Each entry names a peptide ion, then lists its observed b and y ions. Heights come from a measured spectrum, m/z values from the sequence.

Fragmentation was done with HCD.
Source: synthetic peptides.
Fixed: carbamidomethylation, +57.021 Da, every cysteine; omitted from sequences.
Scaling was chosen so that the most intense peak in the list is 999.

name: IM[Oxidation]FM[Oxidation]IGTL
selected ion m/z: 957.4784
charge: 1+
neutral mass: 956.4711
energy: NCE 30
m/z,Abundance,annotation
261.127,589,b2
403.255,80,y4
408.195,999,b3
550.291,70,y5
555.231,969,b4
668.315,140,b5
697.359,100,y6
725.336,30,b6
826.384,40,b7

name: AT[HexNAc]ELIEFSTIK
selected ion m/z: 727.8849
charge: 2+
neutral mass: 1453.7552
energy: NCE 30
m/z,Abundance,annotation
147.113,60,y1
260.197,60,y2
361.245,130,y3
448.277,450,y4
595.345,739,y5
724.388,999,y6
837.472,769,y7
950.556,490,y8
1079.598,370,y9

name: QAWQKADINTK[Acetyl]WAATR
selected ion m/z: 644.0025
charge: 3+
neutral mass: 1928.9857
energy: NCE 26
m/z,Abundance,annotation
175.119,50,y1
200.103,80,b2
276.167,50,y2
302.664,50,y5^2
347.204,190,y3
386.182,40,b3
387.716,60,y6^2
418.241,440,y4
438.240,120,y7^2
495.262,30,y8^2
514.241,10,b4
578.791,10,b10^2
604.320,999,y5
642.336,10,b5
663.844,20,b11^2
708.883,100,y12^2
713.373,20,b6
756.883,30,b12^2
772.913,50,y13^2
774.426,270,y6
792.402,10,b13^2
828.400,40,b7
865.952,280,y14^2
875.473,230,y7
901.471,80,y15^2
941.484,50,b8
989.516,120,y8
1055.527,40,b9
1102.600,30,y9
1156.575,150,b10
1217.627,30,y10
1288.664,40,y11

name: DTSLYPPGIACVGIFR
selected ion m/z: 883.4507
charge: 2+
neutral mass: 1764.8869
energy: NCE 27
m/z,Abundance,annotation
217.082,10,b2
304.114,50,b3
417.198,100,b4
545.297,50,y10^2
580.261,70,b5
593.824,999,y11^2
675.355,50,y12^2
822.429,30,y7
992.535,20,y9
1089.587,100,y10
1186.640,829,y11
1349.703,90,y12

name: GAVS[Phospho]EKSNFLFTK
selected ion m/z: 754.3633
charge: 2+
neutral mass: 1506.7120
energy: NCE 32
m/z,Abundance,annotation
129.066,50,b2
147.113,490,y1
228.134,100,b3
248.160,999,y2
395.229,719,y3
492.779,50,y8^2
640.800,50,y10^2
655.381,150,y5
769.424,130,y6
853.345,40,b8
856.456,719,y7
984.551,430,y8
1000.414,140,b9
1113.594,150,y9
1280.592,30,y10

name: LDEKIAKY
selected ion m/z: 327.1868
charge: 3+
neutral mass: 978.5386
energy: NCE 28
m/z,Abundance,annotation
182.081,799,y1
229.118,130,b2
310.176,410,y2
311.700,220,y5^2
358.161,30,b3
376.221,260,y6^2
381.213,579,y3
433.735,999,y7^2
486.256,410,b4
494.297,440,y4
622.392,440,y5
751.435,50,y6

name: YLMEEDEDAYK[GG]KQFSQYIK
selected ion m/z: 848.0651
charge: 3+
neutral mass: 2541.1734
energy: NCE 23
m/z,Abundance,annotation
147.113,20,y1
277.155,260,b2
408.195,30,b3
537.238,20,b4
638.351,20,y5
642.359,20,y9^2
723.891,20,y10^2
759.409,50,y11^2
781.307,20,b6
785.419,30,y6
816.923,40,y12^2
881.444,60,y13^2
938.957,120,y14^2
1003.479,230,y15^2
1060.468,30,b16^2
1068.000,380,y16^2
1133.520,999,y17^2
1190.062,80,y18^2

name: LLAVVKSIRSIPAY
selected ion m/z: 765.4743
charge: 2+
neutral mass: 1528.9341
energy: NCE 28
m/z,Abundance,annotation
227.175,389,b2
298.213,666,b3
350.171,999,y3
397.281,444,b4
496.349,166,b5
567.338,55,y10^2
590.892,222,b11^2
616.872,166,y11^2
652.390,444,y12^2
674.937,222,b13^2
706.388,55,y6
708.932,111,y13^2
819.472,111,y7
906.504,444,y8
1034.599,500,y9
1133.668,389,y10
1180.778,500,b11
1232.736,111,y11
1303.773,166,y12

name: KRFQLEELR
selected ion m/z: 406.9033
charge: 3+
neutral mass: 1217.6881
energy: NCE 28
m/z,Abundance,annotation
175.119,180,y1
209.126,10,y3^2
216.640,50,b3^2
280.669,40,b4^2
285.203,20,b2
288.203,440,y2
330.190,30,y5^2
337.211,50,b5^2
401.732,70,b6^2
417.246,649,y3
432.272,40,b3
466.253,60,b7^2
522.795,20,b8^2
545.804,250,y8^2
546.288,999,y4
560.330,100,b4
659.372,270,y5
673.414,30,b5
802.457,10,b6